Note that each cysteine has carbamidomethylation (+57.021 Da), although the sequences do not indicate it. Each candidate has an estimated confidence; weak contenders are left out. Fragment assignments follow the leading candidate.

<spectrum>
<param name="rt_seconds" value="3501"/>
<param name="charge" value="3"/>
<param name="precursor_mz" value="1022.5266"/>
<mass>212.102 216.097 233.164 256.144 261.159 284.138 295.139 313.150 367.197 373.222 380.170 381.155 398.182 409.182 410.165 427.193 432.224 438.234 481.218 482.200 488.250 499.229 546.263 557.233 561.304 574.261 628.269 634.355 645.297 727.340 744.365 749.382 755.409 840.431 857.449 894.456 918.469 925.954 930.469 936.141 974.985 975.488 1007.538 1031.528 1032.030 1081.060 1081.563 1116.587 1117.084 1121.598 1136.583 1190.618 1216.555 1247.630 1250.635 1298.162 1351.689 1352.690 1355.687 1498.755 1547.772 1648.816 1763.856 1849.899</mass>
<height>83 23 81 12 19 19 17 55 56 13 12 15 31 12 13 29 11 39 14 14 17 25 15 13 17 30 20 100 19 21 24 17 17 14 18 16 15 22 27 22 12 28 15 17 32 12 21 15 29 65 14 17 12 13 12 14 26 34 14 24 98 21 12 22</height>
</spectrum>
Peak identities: 367.20 is y3, 438.23 is y4, 634.36 is y6, 749.38 is y7, 1121.60 is y10, 561.30 is y10²⁺, 1250.64 is y11, 1351.69 is y12, 1498.76 is y13, 1849.90 is y16, 974.99 is y17²⁺, 1031.53 is y18²⁺, 1081.06 is y19²⁺, 1116.59 is y20²⁺, 261.16 is b2, 233.16 is a2, 295.14 is int PNT-H2O, 313.15 is int PNT, 373.22 is int PFK, 427.19 is int PNTN, 432.22 is int NFAV, 488.25 is int PFKD, 574.26 is int PNTNF, 645.30 is int PNTNFA, 975.49 is y17²⁺ 13C, 1032.03 is y18²⁺ 13C, 1081.56 is y19²⁺ 13C, 1117.08 is y20²⁺ 13C, 1352.69 is y12 13C
Best hit: FLPNTNFAVLVSTYFTEPFKDPVAYGK
Confidence: near certain, 99%
Alternative assignments: n/a
Share of listed intensity explained: 54%
From protein: NAD(FAD)-utilizing dehydrogenase (COPRO5265_0654, B5Y8A6)
Residues: 294-320
Protein's organism: Coprothermobacter proteolyticus
Observed mass: 3064.558 Da
Probable co-eluting peptide: NPWTPWQELGEVADYLK (2+, m/z 1023.51): 212.10 is b2, 398.18 is b3, 499.23 is b4, 894.46 is y8, 1007.54 is y9, 1136.58 is y10, 1547.77 is y13, 1648.82 is y14

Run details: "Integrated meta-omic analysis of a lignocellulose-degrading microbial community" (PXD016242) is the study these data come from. Digested with trypsin. Measured on Q Exactive (HCD).